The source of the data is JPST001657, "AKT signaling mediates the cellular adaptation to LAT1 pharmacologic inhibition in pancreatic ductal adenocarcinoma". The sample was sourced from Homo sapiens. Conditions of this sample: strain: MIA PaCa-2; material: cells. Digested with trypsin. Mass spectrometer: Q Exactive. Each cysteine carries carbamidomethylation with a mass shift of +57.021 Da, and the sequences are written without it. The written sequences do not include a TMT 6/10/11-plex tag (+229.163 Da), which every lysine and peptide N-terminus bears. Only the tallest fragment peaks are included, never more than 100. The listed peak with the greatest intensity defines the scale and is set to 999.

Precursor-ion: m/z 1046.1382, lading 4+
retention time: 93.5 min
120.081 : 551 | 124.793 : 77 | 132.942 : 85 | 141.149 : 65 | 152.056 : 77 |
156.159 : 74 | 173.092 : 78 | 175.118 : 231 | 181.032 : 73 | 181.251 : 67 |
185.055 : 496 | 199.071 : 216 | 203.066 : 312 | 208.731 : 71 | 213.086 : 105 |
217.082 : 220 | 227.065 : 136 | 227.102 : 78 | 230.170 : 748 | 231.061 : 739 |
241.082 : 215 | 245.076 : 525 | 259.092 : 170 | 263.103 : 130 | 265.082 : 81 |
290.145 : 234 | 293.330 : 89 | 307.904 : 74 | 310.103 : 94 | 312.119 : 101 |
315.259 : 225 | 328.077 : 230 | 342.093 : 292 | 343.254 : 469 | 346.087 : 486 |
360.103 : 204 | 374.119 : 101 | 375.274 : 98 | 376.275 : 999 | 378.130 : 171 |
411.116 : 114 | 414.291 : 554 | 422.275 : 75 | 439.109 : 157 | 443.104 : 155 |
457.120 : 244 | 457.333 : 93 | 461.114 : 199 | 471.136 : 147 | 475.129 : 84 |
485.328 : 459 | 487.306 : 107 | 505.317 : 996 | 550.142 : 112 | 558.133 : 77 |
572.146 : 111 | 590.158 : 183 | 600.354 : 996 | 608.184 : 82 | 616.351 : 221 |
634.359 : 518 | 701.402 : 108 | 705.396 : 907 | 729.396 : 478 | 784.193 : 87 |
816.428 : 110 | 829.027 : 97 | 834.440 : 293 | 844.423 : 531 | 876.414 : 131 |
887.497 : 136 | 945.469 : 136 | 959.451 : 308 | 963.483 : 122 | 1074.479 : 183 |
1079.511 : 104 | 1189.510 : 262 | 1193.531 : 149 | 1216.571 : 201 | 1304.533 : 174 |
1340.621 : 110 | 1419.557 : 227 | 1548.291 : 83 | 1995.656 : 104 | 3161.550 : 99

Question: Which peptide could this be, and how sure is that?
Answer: LAADEDDDDDDEEDDDEDDDDDDFDDEEAEEK
Certainty: 99%

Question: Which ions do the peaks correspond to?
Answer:
376.275,y1
505.317,y2
634.359,y3
705.396,y4
834.440,y5
963.483,y6
1193.531,y8
343.254,b1
414.291,b2
485.328,b3
600.354,b4
729.396,b5
844.423,b6
959.451,b7
1074.479,b8
1189.510,b9
1304.533,b10
1419.557,b11
487.306,y2-H2O
616.351,y3-H2O
816.428,y5-H2O
945.469,y6-H2O
315.259,a1
457.333,a3
701.402,a5
203.066,int(DD-CO)
217.082,int(DE-CO)
227.065,int(DE-H2O)
231.061,int(DD)
241.082,int(EE-H2O)
245.076,int(DE)
259.092,int(EE)
263.103,int(DF)
342.093,int(DED-H2O)
346.087,int(DDD)
360.103,int(DED)
374.119,int(DEE)
378.130,int(DDF)
461.114,int(DDDD)
475.129,int(DEDD)
120.081,immonium F
230.170,whole tag

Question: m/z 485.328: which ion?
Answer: Ion b3 is the peak at m/z 485.328: the first 3 residues (LAA), charge 1+.

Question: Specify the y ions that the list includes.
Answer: y1, y2, y3, y4, y5, y6 and y8.

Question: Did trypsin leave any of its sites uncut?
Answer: The peptide contains none.